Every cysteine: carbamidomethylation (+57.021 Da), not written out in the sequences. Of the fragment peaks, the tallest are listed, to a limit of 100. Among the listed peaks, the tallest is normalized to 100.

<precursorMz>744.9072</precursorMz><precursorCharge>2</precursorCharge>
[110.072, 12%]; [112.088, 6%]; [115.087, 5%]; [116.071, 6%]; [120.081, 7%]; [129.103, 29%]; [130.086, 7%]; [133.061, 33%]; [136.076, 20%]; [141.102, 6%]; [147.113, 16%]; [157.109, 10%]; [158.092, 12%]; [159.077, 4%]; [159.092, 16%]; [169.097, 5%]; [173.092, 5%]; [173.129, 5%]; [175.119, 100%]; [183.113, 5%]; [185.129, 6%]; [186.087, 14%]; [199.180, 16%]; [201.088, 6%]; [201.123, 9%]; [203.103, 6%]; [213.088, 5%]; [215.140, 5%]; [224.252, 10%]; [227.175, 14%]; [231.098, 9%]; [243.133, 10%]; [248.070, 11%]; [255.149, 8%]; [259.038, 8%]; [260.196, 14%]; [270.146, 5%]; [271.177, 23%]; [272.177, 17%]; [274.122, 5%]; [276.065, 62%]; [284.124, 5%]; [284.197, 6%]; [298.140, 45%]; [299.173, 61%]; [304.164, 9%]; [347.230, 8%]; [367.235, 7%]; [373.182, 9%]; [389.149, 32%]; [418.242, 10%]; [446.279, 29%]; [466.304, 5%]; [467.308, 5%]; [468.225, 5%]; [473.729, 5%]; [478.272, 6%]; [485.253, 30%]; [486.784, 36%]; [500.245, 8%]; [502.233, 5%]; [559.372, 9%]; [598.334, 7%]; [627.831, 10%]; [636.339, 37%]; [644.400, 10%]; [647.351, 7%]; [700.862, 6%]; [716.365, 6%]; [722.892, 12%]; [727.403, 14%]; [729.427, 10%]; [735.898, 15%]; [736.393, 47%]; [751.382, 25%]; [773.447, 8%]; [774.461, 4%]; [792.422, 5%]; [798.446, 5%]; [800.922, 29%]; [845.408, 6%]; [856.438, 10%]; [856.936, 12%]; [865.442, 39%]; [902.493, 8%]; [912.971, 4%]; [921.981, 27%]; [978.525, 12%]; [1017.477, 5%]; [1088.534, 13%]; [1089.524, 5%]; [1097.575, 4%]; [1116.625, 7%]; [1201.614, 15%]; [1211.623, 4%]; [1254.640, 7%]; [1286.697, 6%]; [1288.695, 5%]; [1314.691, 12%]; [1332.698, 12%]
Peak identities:
| m/z | ion |
|---|---|
| 112.088 | immonium R-NH3 |
| 157.109 | y1-H2O |
| 158.092 | y1-NH3 |
| 175.119 | y1 |
| 271.177 | y2-NH3 |
| 373.182 | b3 |
| 473.729 | b8 2+ |
| 500.245 | b9-H2O 2+ |
| 644.400 | y6 |
| 716.365 | b6 |
| 735.898 | precursor-H2O 2+ |
| 736.393 | precursor-NH3 2+ |
| 773.447 | y7 |
| 845.408 | b7 |
| 902.493 | y8 |
| 1017.477 | b9 |
| 1088.534 | b10 |
| 1116.625 | y10 |
| 1201.614 | b11 |
| 1286.697 | a12 |
| 1314.691 | b12 |
| 1332.698 | y12 |
First choice: RSETLEETAALIR [almost certain]
Molecular formula: C62H109N19O23 | Calculated monoisotopic mass: 1487.7944 Da | Share of listed intensity explained: 25% | Cleavages seen: 10 of 12 | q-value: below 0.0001 | Order taken from the database: S2-E3, T4-L5

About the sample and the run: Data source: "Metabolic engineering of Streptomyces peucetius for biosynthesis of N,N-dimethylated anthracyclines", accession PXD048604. Taxonomy: Streptomyces peucetius subsp. caesius. Digestion protease: trypsin. Acquisition details: instrument Q Exactive HF, fragmentation HCD.